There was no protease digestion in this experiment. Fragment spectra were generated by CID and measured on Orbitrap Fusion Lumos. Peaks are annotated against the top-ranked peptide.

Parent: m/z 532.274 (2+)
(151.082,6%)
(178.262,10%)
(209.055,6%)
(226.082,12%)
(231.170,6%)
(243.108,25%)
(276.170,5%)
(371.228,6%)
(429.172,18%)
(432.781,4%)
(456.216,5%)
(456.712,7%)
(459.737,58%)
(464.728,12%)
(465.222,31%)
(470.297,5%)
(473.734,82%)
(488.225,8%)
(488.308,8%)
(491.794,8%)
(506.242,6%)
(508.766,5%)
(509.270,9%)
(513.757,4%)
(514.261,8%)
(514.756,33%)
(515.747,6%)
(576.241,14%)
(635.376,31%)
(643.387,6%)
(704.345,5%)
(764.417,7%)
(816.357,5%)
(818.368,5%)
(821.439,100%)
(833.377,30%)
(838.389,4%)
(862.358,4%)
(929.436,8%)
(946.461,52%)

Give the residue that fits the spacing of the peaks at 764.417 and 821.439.
Taking the difference yields 57.022, in agreement with glycine (G), residue mass 57.021.

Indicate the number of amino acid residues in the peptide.
It has 9 residues.

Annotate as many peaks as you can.
821.439 is y7; 473.734 is b8 2+; 946.461 is b8; 465.222 is b8-NH3 2+; 635.376 is y5; 833.377 is b7; 243.108 is b2; 429.172 is b4; 576.241 is b5; 464.728 is b8-H2O 2+; 226.082 is b2-NH3; 929.436 is b8-NH3; 488.308 is y4; 764.417 is y6; 231.170 is y2; 371.228 is int(KEL); 276.170 is int(FK); 816.357 is b7-NH3; 470.297 is y4-H2O

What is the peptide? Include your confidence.
  NQGEFKELV (very strong, 99%)

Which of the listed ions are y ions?
y2, y4, y5, y6 and y7.

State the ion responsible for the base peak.
Identity of m/z 821.439: y7 - the last 7 residues (GEFKELV), charge 1+.

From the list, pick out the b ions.
b2, b4, b5, b7 and b8.

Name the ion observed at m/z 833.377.
Identity of m/z 833.377: b7 - the first 7 residues (NQGEFKE), charge 1+.